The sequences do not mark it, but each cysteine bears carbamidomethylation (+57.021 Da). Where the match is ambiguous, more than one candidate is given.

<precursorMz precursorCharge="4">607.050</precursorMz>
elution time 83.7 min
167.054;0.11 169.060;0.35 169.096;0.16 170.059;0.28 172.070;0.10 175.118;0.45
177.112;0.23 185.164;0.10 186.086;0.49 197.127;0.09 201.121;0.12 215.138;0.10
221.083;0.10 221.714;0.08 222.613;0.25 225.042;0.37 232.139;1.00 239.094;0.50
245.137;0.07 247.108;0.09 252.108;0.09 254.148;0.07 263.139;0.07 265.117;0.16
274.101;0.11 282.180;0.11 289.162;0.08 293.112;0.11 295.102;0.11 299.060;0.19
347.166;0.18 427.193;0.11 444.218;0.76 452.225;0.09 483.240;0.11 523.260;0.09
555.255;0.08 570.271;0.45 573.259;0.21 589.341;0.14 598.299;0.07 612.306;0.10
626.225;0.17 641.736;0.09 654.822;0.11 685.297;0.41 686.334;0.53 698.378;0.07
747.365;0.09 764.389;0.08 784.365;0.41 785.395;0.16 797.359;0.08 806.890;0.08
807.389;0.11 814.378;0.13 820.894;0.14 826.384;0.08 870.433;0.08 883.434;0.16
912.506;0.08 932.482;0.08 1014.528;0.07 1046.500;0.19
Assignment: GQLSDWKDALQHNFVLEPDGR
Confidence in the match: 90%
PTMs: none
Chemical formula: C107H161N31O34
Monoisotopic mass: 2424.1822 Da
Bond coverage: 9 of 20
From protein: mannose-1-phosphate guanylyltransferase (cpsB, A0A0K2GG84)
Position in protein: 115-135
Protein's organism: Nitrospira moscoviensis
Neutral mass: 2424.171 Da
Stretches of unproven order: G1-Q2, L3-N13
Peak annotations:
167.054;0.11 [unassigned] 169.060;0.35 [b2-NH3] 169.096;0.16 [unassigned] 170.059;0.28 [unassigned] 172.070;0.10 [unassigned] 175.118;0.45 [y1]
177.112;0.23 [unassigned] 185.164;0.10 [unassigned] 186.086;0.49 [b2] 197.127;0.09 [unassigned] 201.121;0.12 [int(LS)] 215.138;0.10 [unassigned]
221.083;0.10 [unassigned] 221.714;0.08 [unassigned] 222.613;0.25 [y4^2] 225.042;0.37 [unassigned] 232.139;1.00 [y2] 239.094;0.50 [unassigned]
245.137;0.07 [unassigned] 247.108;0.09 [unassigned] 252.108;0.09 [int(HN)] 254.148;0.07 [unassigned] 263.139;0.07 [unassigned] 265.117;0.16 [unassigned]
274.101;0.11 [unassigned] 282.180;0.11 [unassigned] 289.162;0.08 [unassigned] 293.112;0.11 [unassigned] 295.102;0.11 [unassigned] 299.060;0.19 [unassigned]
347.166;0.18 [y3] 427.193;0.11 [y4-NH3] 444.218;0.76 [y4] 452.225;0.09 [unassigned] 483.240;0.11 [unassigned] 523.260;0.09 [unassigned]
555.255;0.08 [y5-H2O] 570.271;0.45 [unassigned] 573.259;0.21 [y5] 589.341;0.14 [unassigned] 598.299;0.07 [unassigned] 612.306;0.10 [unassigned]
626.225;0.17 [unassigned] 641.736;0.09 [unassigned] 654.822;0.11 [unassigned] 685.297;0.41 [unassigned] 686.334;0.53 [unassigned] 698.378;0.07 [unassigned]
747.365;0.09 [unassigned] 764.389;0.08 [unassigned] 784.365;0.41 [unassigned] 785.395;0.16 [unassigned] 797.359;0.08 [unassigned] 806.890;0.08 [unassigned]
807.389;0.11 [unassigned] 814.378;0.13 [unassigned] 820.894;0.14 [b14^2] 826.384;0.08 [unassigned] 870.433;0.08 [b15^2] 883.434;0.16 [unassigned]
912.506;0.08 [unassigned] 932.482;0.08 [y8] 1014.528;0.07 [unassigned] 1046.500;0.19 [unassigned]

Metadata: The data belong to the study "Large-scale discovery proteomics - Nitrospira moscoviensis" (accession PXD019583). Source organism: Nitrospira moscoviensis. Sample conditions: run type: fraction series; strain: M-1; genome: NZ_CP011801.1; material: cells; medium: NOB mineral salts medium with nitrite; setting: membrane bioreactor, steady state; extract: soluble protein fraction, high pH reversed-phase fractionated; fraction: high pH fraction 6. Cleaved with trypsin. The instrument was Q Exactive.